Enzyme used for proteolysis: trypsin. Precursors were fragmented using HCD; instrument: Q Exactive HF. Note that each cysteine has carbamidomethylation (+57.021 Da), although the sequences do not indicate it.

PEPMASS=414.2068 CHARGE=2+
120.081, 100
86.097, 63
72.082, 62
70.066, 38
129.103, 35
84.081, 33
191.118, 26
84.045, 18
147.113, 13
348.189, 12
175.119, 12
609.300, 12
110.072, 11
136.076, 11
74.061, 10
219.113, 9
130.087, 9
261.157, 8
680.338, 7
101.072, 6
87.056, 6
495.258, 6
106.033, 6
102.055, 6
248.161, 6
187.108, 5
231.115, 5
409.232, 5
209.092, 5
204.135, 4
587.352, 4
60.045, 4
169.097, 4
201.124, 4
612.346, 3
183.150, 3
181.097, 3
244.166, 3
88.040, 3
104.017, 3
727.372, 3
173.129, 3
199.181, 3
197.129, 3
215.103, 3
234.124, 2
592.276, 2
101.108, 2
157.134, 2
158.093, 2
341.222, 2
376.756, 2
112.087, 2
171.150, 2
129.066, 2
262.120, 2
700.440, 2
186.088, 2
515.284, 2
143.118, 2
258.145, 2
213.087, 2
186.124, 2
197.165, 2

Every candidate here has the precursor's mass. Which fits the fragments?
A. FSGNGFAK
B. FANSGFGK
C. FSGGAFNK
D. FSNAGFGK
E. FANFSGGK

Answer E: FANFSGGK.

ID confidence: 99%
Ions assigned: 120.081 (immonium F), 129.103 (y1-H2O), 84.081 (immonium K-NH3), 191.118 (a2), 147.113 (y1), 348.189 (y4), 609.300 (y6), 219.113 (b2), 130.087 (y1-NH3), 261.157 (y3), 680.338 (y7), 87.056 (immonium N), 495.258 (y5), 187.108 (y2-NH3), 204.135 (y2), 60.045 (immonium S), 592.276 (y6-NH3), 101.108 (immonium K), 186.124 (y2-H2O)